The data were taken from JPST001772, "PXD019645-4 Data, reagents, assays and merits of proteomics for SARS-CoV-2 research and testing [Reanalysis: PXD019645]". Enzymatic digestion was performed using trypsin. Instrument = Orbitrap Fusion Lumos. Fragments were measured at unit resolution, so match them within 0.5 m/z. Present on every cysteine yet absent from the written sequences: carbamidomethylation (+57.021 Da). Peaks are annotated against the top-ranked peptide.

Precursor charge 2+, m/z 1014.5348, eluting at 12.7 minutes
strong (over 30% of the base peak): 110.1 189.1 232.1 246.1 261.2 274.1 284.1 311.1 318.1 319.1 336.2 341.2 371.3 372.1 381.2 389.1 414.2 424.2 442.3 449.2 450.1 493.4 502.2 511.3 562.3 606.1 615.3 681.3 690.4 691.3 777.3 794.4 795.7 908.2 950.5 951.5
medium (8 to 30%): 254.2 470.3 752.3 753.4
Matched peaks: 110.1 Imm-H, 189.1 b_2, 261.2 y_2, 274.1 a_3, 284.1 b_3-18, 389.1 y_3 or b_4, 502.2 y_4, 615.3 y_5, 752.3 y_6, 950.5 y_8
Call: TSLSACIITMPTHLIQNK [strong, 90%]
Modifications: only the fixed ones; Calculated monoisotopic mass: 2027.0544 Da; Precursor error: +0.3 ppm; Bond coverage: 6 of 17; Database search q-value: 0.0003; Neutral mass: 2027.055 Da; Order not shown by the fragments: T1-S2, L3-M10, P11-T12, I15-Q16, N17-K18